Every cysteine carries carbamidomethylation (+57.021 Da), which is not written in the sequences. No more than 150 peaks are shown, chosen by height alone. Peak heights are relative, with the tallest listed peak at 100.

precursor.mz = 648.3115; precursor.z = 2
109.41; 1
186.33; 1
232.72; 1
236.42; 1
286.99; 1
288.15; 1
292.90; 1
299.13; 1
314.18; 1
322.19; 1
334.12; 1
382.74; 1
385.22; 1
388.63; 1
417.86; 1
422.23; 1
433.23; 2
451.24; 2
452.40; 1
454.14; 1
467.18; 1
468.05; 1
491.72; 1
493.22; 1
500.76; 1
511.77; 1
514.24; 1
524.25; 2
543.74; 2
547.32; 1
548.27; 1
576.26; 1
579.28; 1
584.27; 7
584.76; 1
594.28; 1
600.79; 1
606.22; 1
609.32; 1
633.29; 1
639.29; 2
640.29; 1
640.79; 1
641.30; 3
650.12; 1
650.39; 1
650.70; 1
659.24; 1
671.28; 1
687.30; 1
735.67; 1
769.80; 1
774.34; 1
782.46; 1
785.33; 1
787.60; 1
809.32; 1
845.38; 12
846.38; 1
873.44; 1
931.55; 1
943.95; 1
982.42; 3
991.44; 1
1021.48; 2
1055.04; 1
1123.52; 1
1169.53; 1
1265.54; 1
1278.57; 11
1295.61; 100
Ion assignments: 314.18 = b3 | 433.23 = b4-H2O | 451.24 = b4 | 491.72 = y8 2+ | 524.25 = y4 | 584.27 = y10 2+ | 609.32 = b6 | 687.30 = y5 | 774.34 = y6 | 845.38 = y7 | 846.38 = y7 isotope | 982.42 = y8 | 1295.61 = precursor
Proposed peptide: KNAHASYYADR - firm
Modifications: none
Backbone bonds with an ion: 6 of 10
Protein: Probable endolytic peptidoglycan transglycosylase RlpA (rlpA, A0A1M6P305)
Taxon: Flavobacterium johnsoniae
Observed mass: 1294.608 Da
Stretches of unproven order: N2-A3, Y8-R11

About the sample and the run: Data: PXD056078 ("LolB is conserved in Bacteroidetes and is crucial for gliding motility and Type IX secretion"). Sample origin: Flavobacterium johnsoniae. The proteins were cleaved with trypsin. Note that the instrument was timsTOF Pro.